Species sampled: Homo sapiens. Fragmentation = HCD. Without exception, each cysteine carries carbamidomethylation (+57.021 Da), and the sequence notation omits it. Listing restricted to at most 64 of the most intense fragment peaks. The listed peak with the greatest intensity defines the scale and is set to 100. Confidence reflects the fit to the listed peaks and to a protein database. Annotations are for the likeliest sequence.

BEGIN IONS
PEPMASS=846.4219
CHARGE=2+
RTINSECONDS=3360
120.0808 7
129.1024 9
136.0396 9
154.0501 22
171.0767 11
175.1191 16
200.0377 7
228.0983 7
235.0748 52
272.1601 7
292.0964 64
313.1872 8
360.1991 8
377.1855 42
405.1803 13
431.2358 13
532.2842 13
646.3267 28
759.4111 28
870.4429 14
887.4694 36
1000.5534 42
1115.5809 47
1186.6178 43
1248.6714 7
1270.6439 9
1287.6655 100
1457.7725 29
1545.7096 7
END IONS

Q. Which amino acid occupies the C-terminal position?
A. Arginine, R.

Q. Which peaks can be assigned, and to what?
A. 175.1191: y1; 360.1991: y3; 431.2358: y4; 532.2842: y5; 646.3267: y6; 759.4111: y7; 887.4694: y8; 1000.5534: y9; 1115.5809: y10; 1186.6178: y11; 1287.6655: y12; 1457.7725: y14; 235.0748: b2; 292.0964: b3; 405.1803: b4; 870.4429: y8-NH3; 1270.6439: y12-NH3; 171.0767: b2-CH4SO; 228.0983: b3-CH4SO; 377.1855: a4; 272.1601: int GIT

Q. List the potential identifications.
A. SM[Oxidation]GITADLQLNTANAR
Certainty: very high, 99%

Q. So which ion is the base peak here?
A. That peak, m/z 1287.6655, is y12: the last 12 residues (TADLQLNTANAR), charge 1+.